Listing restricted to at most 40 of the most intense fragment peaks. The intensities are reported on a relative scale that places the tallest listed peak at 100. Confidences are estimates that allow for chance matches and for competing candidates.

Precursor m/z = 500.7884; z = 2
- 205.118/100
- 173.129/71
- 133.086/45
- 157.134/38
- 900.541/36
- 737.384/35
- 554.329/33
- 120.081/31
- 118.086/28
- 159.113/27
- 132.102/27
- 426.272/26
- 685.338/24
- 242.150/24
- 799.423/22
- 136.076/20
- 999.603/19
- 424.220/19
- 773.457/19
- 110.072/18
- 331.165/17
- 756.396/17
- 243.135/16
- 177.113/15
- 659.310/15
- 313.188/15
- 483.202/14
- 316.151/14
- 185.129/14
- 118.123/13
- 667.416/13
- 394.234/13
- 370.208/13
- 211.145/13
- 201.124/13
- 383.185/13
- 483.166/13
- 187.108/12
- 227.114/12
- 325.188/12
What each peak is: 118.086: y1+; 157.134: a2+; 185.129: b2+; 187.108: y2-H2O+; 205.118: y2+; 242.150: internal GAI; 316.151: y3-H2O+; 370.208: internal LQGA; 426.272: b4+; 554.329: b6+; 667.416: b7+; 799.423: y8-NH3+
Plausible peptides:
1) ALLQGAIESV (prob. 0.98)
Elemental formula: C44H77N11O15 | Precursor mass error: +2.2 ppm | Explained intensity: 36% | Backbone bonds with an ion: 6 of 9 | Protein: Puratrophin-1 (PLEKHG4, Q58EX7) | Residues the ladder does not order: A1-L2, L3-Q4, G5-A6

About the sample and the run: Origin (species): Homo sapiens. Sample details: material: primary tumor tissue (rectum); clinical group: rectum adenocarcinoma; extract: HLA class I peptides (W6/32 immunoprecipitation). These are peptides measured without any protease digest. Spectra from Orbitrap Ascend.